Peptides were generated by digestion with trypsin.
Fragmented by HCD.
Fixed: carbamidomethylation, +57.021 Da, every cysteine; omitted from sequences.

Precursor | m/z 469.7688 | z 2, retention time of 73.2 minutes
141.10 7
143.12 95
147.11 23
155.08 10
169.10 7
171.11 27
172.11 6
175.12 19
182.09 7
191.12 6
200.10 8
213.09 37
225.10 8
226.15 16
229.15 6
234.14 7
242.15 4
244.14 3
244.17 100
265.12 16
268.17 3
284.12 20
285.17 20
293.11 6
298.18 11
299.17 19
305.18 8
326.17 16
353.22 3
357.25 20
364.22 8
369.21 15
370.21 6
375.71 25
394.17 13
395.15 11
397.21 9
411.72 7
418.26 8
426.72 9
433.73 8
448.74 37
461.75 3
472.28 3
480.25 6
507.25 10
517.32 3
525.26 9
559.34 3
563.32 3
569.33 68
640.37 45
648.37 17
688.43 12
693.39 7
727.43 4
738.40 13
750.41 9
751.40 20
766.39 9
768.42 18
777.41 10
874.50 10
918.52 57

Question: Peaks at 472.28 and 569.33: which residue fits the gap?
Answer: The observed gap, 97.05, agrees with the residue mass of proline (P), 97.05.

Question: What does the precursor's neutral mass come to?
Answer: With 1.00728 as the proton mass, (m/z − 1.00728) × 2 = 937.523 Da.

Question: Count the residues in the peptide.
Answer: A total of 9 residues.

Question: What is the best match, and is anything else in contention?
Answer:
* GLQAPDIPK - 99%

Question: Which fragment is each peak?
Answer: y1 +K at 147.11, y2 +P at 244.17, y3 +I at 357.25, y4 +D at 472.28, y5 +P at 569.33, y5++ at 285.17, y6 +A at 640.37, y7 +Q at 768.42, b2 +GL at 171.11, b3 +Q at 299.17, b4 +A at 370.21, y2-H2O at 226.15, y7-H2O at 750.41, y7-NH3 at 751.40, y7-H2O++ at 375.71, a2 at 143.12, internal-AP-CO at 141.10, internal-AP at 169.10, internal-QA-CO at 172.11, internal-QA at 200.10, internal-PD at 213.09, internal-LQ at 242.15, internal-APD at 284.12, internal-PDI at 326.17, internal-APDI at 397.21